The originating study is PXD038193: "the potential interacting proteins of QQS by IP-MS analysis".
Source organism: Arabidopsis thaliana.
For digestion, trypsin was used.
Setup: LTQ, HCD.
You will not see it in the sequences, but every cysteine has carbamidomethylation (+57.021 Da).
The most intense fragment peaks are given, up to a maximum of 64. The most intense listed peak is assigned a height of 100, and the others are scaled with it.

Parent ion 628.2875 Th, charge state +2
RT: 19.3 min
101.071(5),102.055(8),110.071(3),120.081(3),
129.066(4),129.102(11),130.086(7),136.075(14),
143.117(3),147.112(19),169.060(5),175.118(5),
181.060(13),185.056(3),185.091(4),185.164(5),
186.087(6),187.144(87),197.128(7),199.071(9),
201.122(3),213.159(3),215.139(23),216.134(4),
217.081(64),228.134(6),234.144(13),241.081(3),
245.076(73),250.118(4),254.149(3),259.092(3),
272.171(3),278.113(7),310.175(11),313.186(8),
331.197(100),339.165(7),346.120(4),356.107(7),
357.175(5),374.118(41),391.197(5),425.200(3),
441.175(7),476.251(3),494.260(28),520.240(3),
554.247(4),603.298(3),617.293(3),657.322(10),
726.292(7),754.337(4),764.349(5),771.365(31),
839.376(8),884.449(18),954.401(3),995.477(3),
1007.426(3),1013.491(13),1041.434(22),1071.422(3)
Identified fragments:
* 147.112 = y1 +K
* 310.175 = y2 +Y
* 425.200 = y3 +D
* 554.247 = y4 +E
* 726.292 = y6 +GD
* 839.376 = y7 +L
* 954.401 = y8 +D
* 1041.434 = y9 +S
* 215.139 = b2 +TI
* 129.102 = y1-H2O
* 130.086 = y1-NH3
* 197.128 = b2-H2O
* 187.144 = a2
* 102.055 = imm(E)
* 136.075 = imm(Y)
Likeliest peptide: TISDLGDEDYK
Assignment confidence: confident, 99%
Molecular formula: C53H82N12O23; Error: -0.9 ppm; Matched intensity: 29%; From protein: glucose-6-phosphate 1-epimerase (At5g57330, A0A178UC08); Location: 255-265; Taxon: Arabidopsis thaliana; Stretches of unproven order: T1-I2, G6-D7
Another precursor seems to contribute: DEEINYYPSK [z=2] - y2 234.144, b2 245.076, y3 331.197, b3 374.118, y4 494.260, y5 657.322, y6 771.365, y7 884.449, y8 1013.491